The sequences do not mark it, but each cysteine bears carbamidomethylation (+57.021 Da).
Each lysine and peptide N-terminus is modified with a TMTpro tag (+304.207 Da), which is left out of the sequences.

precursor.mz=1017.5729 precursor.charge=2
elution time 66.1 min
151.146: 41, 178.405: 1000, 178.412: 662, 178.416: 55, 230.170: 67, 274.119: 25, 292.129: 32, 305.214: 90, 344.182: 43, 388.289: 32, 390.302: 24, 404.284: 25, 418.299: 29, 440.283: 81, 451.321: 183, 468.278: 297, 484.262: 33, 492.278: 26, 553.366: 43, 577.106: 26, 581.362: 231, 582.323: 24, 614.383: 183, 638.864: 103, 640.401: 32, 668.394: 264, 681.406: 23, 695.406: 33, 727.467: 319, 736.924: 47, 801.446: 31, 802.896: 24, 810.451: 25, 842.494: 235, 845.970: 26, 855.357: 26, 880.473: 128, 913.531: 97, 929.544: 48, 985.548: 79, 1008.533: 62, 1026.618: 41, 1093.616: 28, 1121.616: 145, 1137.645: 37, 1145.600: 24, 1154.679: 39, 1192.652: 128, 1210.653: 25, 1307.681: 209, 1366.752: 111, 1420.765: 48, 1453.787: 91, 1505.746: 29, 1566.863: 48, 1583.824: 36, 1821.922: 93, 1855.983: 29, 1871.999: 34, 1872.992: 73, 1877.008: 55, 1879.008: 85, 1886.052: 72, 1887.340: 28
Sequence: YISPDQLADLYK
Match confidence: near certain, 99%
Monoisotopic mass: 2033.1330 Da
Precursor error: -0.9 ppm
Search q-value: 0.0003
Observed mass: 2033.131 Da
Matched peaks:
| m/z | ion |
|---|---|
| 451.321 | y1 |
| 614.383 | y2 |
| 727.467 | y3 |
| 842.494 | y4 |
| 913.531 | y5 |
| 1026.618 | y6 |
| 1154.679 | y7 |
| 1366.752 | y9 |
| 1453.787 | y10 |
| 1566.863 | y11 |
| 468.278 | b1 |
| 581.362 | b2 |
| 668.394 | b3 |
| 880.473 | b5 |
| 1008.533 | b6 |
| 1121.616 | b7 |
| 1192.652 | b8 |
| 1307.681 | b9 |
| 1420.765 | b10 |
| 1583.824 | b11 |
| 1137.645 | y7-NH3 |
| 440.283 | a1 |
| 553.366 | a2 |
| 640.401 | a3 |
| 1093.616 | a7 |
| 305.214 | intact tag |

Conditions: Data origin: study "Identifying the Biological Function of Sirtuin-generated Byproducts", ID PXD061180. Sample from Homo sapiens. Recorded for this sample: strain: HCT116; material: cell lysate; extract: soluble fraction after 48-58 °C heat gradient; multiplexed treatments: water control, O-acetyl-ADP-ribose, ADP-ribose, nicotinamide, NAD, AMP (1 mM each). The digest was prepared with trypsin. Acquisition: HCD on Orbitrap Fusion Lumos.